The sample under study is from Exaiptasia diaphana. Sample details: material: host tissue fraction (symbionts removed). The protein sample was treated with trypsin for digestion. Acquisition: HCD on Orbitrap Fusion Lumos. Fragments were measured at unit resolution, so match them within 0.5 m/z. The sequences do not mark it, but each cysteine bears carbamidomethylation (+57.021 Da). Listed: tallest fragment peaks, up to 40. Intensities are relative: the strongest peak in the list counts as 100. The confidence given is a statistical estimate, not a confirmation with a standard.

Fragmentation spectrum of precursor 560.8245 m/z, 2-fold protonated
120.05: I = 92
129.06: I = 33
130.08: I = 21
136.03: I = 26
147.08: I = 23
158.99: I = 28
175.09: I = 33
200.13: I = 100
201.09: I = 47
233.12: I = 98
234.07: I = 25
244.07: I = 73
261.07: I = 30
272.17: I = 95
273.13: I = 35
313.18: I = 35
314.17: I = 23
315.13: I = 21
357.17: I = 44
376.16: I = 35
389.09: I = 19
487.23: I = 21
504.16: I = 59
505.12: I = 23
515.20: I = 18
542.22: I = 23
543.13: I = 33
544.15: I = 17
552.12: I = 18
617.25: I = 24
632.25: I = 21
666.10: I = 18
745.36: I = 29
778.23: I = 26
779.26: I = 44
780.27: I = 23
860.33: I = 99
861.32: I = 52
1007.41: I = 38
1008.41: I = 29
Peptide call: LFDLQFLPK - almost certain
Modifications: none
Elemental formula: C56H85N11O13
Matched intensity: 53%
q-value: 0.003
From protein: Uncharacterized protein (A0A913YB80)
Organism: Exaiptasia diaphana
Measured neutral mass: 1119.634 Da
Order taken from the database: none
Labelled peaks:
120.05: I = 92 <imm F>
129.06: I = 33 <y1-18>
130.08: I = 21 <?>
136.03: I = 26 <?>
147.08: I = 23 <y1>
158.99: I = 28 <?>
175.09: I = 33 <?>
200.13: I = 100 <?>
201.09: I = 47 <?>
233.12: I = 98 <a2>
234.07: I = 25 <?>
244.07: I = 73 <y2>
261.07: I = 30 <b2>
272.17: I = 95 <?>
273.13: I = 35 <?>
313.18: I = 35 <?>
314.17: I = 23 <?>
315.13: I = 21 <?>
357.17: I = 44 <y3>
376.16: I = 35 <b3>
389.09: I = 19 <?>
487.23: I = 21 <y4-17>
504.16: I = 59 <y4>
505.12: I = 23 <y4 iso1>
515.20: I = 18 <?>
542.22: I = 23 <?>
543.13: I = 33 <?>
544.15: I = 17 <?>
552.12: I = 18 <?>
617.25: I = 24 <b5>
632.25: I = 21 <y5>
666.10: I = 18 <?>
745.36: I = 29 <y6>
778.23: I = 26 <?>
779.26: I = 44 <?>
780.27: I = 23 <?>
860.33: I = 99 <y7>
861.32: I = 52 <y7 iso1>
1007.41: I = 38 <y8>
1008.41: I = 29 <y8 iso1>